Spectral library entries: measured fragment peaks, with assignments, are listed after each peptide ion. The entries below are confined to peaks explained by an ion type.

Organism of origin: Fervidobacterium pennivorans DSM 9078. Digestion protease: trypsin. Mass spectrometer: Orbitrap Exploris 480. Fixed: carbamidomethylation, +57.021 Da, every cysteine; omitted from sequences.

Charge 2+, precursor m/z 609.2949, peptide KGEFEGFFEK
* m/z 120.0805: 67 imm(F)
* m/z 129.1019: 100 y1-H2O
* m/z 130.0860: 33 y1-NH3
* m/z 147.1125: 50 y1
* m/z 168.1123: 3 b2-H2O
* m/z 169.0965: 9 b2-NH3
* m/z 186.1233: 8 b2
* m/z 249.1209: 7 int(EF-CO)
* m/z 258.1441: 28 y2-H2O
* m/z 276.1554: 17 y2
* m/z 277.1160: 13 int(EF)
* m/z 297.1555: 7 b3-H2O
* m/z 298.1390: 6 b3-NH3
* m/z 315.1669: 8 b3
* m/z 334.1400: 9 int(GEF)
* m/z 352.1624: 4 int(GFF)
* m/z 423.2232: 21 y3
* m/z 434.2361: 4 a4
* m/z 462.2329: 4 b4
* m/z 463.1826: 4 int(GEFE)
* m/z 481.2032: 5 int(FEGF)
* m/z 570.2923: 7 y4
* m/z 591.2701: 6 b5
* m/z 600.2875: 6 parent-H2O^2
* m/z 600.7809: 14 parent-NH3^2
* m/z 627.3115: 22 y5
* m/z 648.2938: 9 b6
* m/z 756.3531: 13 y6
* m/z 767.3659: 6 a7
* m/z 777.3515: 5 b7-H2O
* m/z 778.3304: 5 b7-NH3
* m/z 795.3645: 30 b7
* m/z 903.4216: 21 y7
* m/z 924.4130: 4 b8-H2O
* m/z 925.4003: 4 b8-NH3
* m/z 942.4310: 19 b8
* m/z 1032.4628: 15 y8
* m/z 1071.4756: 15 b9
* m/z 1089.4867: 60 y9
Estimated probability: 99%